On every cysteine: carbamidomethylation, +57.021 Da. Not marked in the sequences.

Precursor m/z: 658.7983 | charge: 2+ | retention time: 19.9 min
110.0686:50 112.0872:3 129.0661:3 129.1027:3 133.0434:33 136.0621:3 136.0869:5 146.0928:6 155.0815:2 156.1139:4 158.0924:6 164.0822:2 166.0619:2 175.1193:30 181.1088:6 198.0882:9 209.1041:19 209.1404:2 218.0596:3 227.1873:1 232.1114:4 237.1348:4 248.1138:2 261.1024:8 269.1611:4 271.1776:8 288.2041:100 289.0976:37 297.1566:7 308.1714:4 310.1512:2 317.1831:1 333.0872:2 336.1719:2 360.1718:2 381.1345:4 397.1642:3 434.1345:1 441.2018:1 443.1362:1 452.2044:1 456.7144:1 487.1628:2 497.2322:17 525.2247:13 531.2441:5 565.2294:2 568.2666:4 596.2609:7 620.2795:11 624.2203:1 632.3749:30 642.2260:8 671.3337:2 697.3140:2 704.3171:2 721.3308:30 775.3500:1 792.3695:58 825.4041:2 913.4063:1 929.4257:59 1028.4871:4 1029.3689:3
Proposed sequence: AGCVHATGCDIR
Est. probability: 0.99
PTMs: only the fixed ones | Chemical formula: C51H85N19O18S2 | Calculated mass: 1315.5761 Da | Precursor error: +4.5 ppm | Backbone bonds with an ion: 8 of 11 | Protein: DUF5940 domain-containing protein (HMPREF9195_01244, A0AA87TGM3)
Annotation:
112.0872	Imm-R-NH3
129.0661	b2
133.0434	Imm-C(cam)
158.0924	y1-NH3
175.1193	y1
181.1088	internal HA-CO
209.1041	internal HA
209.1404	internal VH-CO
218.0596	internal GC
237.1348	internal VH
261.1024	a3
271.1776	y2-NH3
288.2041	y2
289.0976	b3
308.1714	internal VHA
310.1512	internal HAT
333.0872	internal GCD
397.1642	internal CVH
434.1345	internal TGCD
497.2322	a5
525.2247	b5
568.2666	a6
596.2609	b6
620.2795	y5
697.3140	b7
721.3308	y6
775.3500	y7-NH3
792.3695	y7
929.4257	y8
1028.4871	y9

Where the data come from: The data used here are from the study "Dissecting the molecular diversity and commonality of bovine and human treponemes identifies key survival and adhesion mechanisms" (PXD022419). Sample details: organism: Treponema sp. T19; material: cell pellet. Peptides were generated by digestion with trypsin. The instrument used was Q Exactive.